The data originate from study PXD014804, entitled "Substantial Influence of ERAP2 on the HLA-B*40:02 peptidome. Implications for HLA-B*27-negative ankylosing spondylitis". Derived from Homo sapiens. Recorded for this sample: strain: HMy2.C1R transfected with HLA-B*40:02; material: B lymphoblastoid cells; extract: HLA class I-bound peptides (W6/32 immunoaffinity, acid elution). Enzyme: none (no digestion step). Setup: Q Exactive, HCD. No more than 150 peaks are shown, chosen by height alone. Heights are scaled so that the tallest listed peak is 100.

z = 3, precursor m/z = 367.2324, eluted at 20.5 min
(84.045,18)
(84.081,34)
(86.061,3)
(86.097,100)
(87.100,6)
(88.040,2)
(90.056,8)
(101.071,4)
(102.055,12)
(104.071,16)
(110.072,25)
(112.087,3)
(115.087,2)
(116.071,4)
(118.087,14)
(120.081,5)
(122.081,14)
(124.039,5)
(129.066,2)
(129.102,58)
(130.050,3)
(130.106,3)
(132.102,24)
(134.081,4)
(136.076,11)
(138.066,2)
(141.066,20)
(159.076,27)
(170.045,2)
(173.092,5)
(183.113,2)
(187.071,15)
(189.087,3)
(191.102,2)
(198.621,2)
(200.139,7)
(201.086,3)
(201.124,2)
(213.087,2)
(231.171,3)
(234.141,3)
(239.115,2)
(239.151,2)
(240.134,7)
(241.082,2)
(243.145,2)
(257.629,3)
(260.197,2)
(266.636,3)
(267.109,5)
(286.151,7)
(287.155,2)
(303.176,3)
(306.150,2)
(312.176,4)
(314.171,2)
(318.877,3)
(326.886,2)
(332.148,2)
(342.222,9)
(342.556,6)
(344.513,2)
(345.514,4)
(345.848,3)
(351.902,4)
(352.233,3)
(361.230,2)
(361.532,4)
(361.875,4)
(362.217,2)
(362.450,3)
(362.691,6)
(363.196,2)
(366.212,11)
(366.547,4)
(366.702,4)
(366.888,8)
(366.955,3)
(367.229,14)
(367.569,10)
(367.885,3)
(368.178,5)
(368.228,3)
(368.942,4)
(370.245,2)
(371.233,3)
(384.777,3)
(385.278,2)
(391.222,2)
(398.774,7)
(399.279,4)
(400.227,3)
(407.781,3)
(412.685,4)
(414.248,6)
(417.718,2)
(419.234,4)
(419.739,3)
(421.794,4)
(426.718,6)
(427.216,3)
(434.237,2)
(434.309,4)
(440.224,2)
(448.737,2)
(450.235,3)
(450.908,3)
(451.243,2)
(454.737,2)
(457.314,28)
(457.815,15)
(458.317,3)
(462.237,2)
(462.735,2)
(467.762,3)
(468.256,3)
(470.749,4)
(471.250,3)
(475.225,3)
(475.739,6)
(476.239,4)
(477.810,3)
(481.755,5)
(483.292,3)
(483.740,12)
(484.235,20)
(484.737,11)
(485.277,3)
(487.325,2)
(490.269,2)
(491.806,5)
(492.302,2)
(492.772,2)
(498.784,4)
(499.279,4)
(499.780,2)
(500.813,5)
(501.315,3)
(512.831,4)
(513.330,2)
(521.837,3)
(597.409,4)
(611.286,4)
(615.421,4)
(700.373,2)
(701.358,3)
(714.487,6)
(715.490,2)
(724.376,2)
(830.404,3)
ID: GEAKVKKQLV 99%
Modifications: none
Formula: C49H90N14O14
Calculated monoisotopic mass: 1098.6761 Da
Precursor mass error: -0.7 ppm
Bond coverage: 9 of 9
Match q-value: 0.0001
Species: Homo sapiens
Observed mass: 1098.675 Da
Stretches of unproven order: none
Fragment assignments: 86.10: immonium L/I; 84.08: immonium K-NH3; 457.31: y8++; 159.08: a2; 84.05: immonium E-H2O; 457.82: y8++ isotope; 187.07: b2; 118.09: y1; 102.06: immonium E; 87.10: immonium L/I isotope; 714.49: y6; 491.81: b9++; 421.79: y7++; 101.07: immonium Q; 512.83: y9-H2O++; 615.42: y5; 521.84: y9++; 485.28: b5; 458.32: y8++ 2nd isotope; 371.23: b7++; 483.29: b9-NH3++; 231.17: y2; 513.33: y9-H2O++ isotope; 361.23: prec-H2O+++; 487.33: y4; 715.49: y6 isotope; 370.25: internal KQL